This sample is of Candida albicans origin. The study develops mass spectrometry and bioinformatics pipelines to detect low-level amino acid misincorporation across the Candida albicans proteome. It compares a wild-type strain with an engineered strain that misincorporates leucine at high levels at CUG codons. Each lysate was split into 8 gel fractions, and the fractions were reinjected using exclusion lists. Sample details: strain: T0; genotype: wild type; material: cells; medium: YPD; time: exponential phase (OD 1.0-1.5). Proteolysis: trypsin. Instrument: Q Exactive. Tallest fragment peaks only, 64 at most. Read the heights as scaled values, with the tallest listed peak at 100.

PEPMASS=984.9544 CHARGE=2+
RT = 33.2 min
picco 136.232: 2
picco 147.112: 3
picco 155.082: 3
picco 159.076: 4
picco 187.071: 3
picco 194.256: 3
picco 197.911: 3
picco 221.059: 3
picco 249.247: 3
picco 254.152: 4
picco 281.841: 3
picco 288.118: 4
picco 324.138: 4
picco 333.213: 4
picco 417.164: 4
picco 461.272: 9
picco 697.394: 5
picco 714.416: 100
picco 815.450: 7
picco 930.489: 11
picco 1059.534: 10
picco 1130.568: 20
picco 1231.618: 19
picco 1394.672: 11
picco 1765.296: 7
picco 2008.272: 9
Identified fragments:
y1 147.11
internal-PG 155.08
b2 159.08
internal-GE 187.07
internal-PGV 254.15
internal-TGE 288.12
y3 333.21
internal-TGEE 417.16
y4 461.27
y7-NH3 697.39
y7 714.42
y9 930.49
y10 1059.53
y11 1130.57
y12 1231.62
y13 1394.67
Interpretation: ASTGEEYTAETDPGVQSVK, probability 0.99
Matched intensity: 84%
Backbone bonds with an ion: 10 of 18
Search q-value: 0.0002
From protein: Transaldolase (TAL1, Q5A017)
Organism: Candida albicans
Observed mass: 1967.894 Da
Stretches of unproven order: A1-S2, T3-E6, T11-D12, P13-V15, S17-V18